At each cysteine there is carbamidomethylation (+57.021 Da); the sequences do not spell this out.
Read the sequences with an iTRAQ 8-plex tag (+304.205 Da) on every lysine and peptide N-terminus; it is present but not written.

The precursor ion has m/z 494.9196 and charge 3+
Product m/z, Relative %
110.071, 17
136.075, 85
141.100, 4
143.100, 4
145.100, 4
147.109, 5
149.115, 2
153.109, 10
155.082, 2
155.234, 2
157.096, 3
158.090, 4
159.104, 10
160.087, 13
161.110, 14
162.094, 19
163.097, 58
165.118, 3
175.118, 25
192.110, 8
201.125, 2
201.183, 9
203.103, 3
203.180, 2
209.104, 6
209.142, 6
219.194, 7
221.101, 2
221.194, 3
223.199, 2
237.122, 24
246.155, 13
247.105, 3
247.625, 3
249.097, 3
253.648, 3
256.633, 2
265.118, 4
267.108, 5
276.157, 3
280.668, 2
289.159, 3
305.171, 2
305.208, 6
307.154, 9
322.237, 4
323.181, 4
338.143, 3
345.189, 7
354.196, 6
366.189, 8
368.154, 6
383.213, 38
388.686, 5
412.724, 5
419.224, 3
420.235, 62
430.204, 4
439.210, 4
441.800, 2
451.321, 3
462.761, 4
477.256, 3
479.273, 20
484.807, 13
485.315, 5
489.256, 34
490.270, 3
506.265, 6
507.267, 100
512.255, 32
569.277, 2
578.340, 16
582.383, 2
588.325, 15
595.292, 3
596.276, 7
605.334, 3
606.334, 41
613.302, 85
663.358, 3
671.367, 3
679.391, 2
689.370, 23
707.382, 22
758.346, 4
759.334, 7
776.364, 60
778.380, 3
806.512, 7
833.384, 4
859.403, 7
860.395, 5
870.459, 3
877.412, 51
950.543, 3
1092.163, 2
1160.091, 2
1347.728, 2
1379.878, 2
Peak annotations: 110.07 immonium H, 136.08 immonium Y, 158.09 y1-17, 175.12 y1, 192.11 y3^2, 209.10 int HA, 237.12 int TY-28, 246.16 y2, 247.11 int TY-18, 247.63 y4-18^2, 249.10 int EH-18, 256.63 y4^2, 265.12 int TY, 267.11 int EH, 307.15 y5^2, 338.14 int EHA, 366.19 y3-17, 368.15 int TEH, 383.21 y3, 388.69 y6^2, 420.24 b1, 430.20 y7-18^2, 439.21 y7^2, 479.27 a2, 489.26 b2-18, 507.27 b2, 512.26 y4, 578.34 a3, 588.33 b3-18, 595.29 y5-18, 596.28 y5-17, 606.33 b3, 613.30 y5, 679.39 a4, 689.37 b4-18, 707.38 b4, 759.33 y6-17, 776.36 y6, 859.40 y7-18, 877.41 y7
Possible peptides:
  DSVTYTEHAR, firm
Calculated monoisotopic mass: 1481.7417 Da; Precursor error: -3.2 ppm; Matched intensity: 73%; Bonds covered: 9 of 9; Protein match: Histone H4 (PTTT1_LOCUS54000, A0A8J9T7T8)

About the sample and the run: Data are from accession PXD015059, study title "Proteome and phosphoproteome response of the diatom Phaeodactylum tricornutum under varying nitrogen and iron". Derived from Phaeodactylum tricornutum. Protein cleavage by trypsin. Mass spectrometer: LTQ Orbitrap Velos.